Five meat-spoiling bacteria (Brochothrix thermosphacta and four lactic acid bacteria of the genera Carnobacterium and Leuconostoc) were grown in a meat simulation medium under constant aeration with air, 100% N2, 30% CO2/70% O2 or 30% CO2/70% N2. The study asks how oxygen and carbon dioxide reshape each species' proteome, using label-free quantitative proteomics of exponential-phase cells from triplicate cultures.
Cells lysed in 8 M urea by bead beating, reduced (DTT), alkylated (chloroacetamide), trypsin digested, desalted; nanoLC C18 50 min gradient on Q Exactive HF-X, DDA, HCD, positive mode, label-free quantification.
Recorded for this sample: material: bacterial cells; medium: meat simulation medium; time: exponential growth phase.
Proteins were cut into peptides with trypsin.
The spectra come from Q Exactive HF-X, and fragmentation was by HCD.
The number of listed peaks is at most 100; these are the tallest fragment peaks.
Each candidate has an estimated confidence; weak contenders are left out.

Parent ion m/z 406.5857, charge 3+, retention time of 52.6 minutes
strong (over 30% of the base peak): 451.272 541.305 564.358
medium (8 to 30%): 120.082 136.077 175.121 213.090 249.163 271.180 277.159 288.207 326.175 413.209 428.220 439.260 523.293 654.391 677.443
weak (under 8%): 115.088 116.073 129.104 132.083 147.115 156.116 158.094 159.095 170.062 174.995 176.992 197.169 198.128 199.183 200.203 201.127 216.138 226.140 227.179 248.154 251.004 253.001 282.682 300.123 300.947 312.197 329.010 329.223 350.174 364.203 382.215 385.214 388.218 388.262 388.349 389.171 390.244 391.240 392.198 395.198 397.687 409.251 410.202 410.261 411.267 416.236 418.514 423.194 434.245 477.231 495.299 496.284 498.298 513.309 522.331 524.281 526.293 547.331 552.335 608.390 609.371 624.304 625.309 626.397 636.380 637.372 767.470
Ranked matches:
#1 KSPDLLIYLR	99%
Elemental formula: C57H96N14O15; Theoretical neutral mass: 1216.7180 Da; Cleavages seen: 7 of 9; Taxon: Carnobacterium maltaromaticum; Precursor neutral mass: 1216.735 Da; Order not shown by the fragments: K1-S2, P3-D4
Peak assignments: 136.077 is imm(Y) | 158.094 is y1-NH3 | 175.121 is y1 | 198.128 is b2-H2O | 199.183 is LL-CO internal | 213.090 is PD internal | 216.138 is b2 | 226.140 is y3^2 | 227.179 is LL internal | 249.163 is IY-CO internal | 271.180 is y2-NH3 | 277.159 is IY internal | 282.682 is y4^2 | 288.207 is y2 | 300.123 is SPD internal | 326.175 is PDL internal | 390.244 is LIY internal | 413.209 is SPDL internal | 428.220 is b4 | 434.245 is y3-NH3 | 439.260 is PDLL internal | 451.272 is y3 | 513.309 is b9-H2O^2 | 523.293 is b5-H2O | 524.281 is b5-NH3 | 541.305 is b5 | 547.331 is y4-NH3 | 564.358 is y4 | 609.371 is precursor^2 | 626.397 is a6 | 636.380 is b6-H2O | 654.391 is b6 | 677.443 is y5 | 767.470 is b7